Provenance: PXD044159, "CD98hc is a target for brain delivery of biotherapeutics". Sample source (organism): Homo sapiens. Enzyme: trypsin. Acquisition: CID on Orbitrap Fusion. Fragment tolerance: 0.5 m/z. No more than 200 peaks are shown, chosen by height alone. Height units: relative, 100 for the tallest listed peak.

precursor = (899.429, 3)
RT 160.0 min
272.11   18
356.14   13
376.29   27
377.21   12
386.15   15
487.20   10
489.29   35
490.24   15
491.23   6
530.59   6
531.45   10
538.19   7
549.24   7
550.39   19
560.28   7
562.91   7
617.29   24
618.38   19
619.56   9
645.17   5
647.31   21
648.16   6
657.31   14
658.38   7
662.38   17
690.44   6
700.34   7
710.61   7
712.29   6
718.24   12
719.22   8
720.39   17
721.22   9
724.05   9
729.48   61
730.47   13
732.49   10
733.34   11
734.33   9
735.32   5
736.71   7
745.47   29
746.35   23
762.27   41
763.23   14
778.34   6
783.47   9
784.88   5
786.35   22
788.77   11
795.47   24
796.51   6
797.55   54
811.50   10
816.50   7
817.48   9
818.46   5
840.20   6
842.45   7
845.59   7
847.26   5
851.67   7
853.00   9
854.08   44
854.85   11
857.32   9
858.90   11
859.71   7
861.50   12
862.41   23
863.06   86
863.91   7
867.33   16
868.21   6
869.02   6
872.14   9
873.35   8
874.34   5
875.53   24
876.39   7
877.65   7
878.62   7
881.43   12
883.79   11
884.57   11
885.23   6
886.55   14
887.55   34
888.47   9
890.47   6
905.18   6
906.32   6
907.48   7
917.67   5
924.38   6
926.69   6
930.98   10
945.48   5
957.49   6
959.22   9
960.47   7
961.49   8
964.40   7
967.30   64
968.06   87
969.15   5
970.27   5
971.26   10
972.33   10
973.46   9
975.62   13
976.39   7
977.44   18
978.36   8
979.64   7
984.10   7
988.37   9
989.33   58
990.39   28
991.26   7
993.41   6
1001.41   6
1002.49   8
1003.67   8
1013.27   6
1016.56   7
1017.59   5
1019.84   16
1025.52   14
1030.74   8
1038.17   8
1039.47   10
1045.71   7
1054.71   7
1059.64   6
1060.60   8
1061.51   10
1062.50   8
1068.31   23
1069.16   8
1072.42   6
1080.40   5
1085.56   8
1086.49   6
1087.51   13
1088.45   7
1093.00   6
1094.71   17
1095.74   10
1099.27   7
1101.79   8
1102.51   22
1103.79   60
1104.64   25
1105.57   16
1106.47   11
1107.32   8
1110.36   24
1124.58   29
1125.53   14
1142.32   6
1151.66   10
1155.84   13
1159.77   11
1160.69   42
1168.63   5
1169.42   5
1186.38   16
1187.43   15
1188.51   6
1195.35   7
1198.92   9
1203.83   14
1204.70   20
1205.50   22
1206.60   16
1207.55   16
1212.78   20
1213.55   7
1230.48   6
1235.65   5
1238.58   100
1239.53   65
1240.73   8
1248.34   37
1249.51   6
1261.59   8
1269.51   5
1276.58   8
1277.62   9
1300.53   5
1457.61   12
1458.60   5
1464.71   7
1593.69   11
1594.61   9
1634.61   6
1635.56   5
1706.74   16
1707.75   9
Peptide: [TMT6plex]-TAFLAEDFN[Deamidated]PEEINLDC[Carbamidomethyl]TNPR [65%]; [TMT6plex]-TAFLAEDFNPEEINLDC[Carbamidomethyl]TNPR at M+1 [25%]; [TMT6plex]-TAFLAEDFNPEEIN[Deamidated]LDC[Carbamidomethyl]TNPR [5%]
Protein match: Rab-like protein 3 (RABL3, Q5HYI8)
Protein positions: 164-184
Measured neutral mass: 2695.265 Da
Ion assignments under the best match: 272.11 y2, 386.15 y3, 487.20 y4, 647.31 y5, 762.27 y6, 989.33 y8, 1102.51 y9, 1457.61 y12, 729.48 y12²⁺, 549.24 b3, 662.38 b4, 862.41 b6, 977.44 b7, 1124.58 b8, 797.55 b12²⁺, 854.08 b13²⁺, 968.06 b15²⁺, 1025.52 b16²⁺, 1261.59 b20²⁺, 857.32 y7-H2O, 972.33 y8-NH3, 733.34 b5 or b11²⁺, 648.16 y5 13C, 763.23 y6 13C, 978.36 b7 13C, 990.39 y8 13C, 1125.53 b8 13C, 1458.60 y12 13C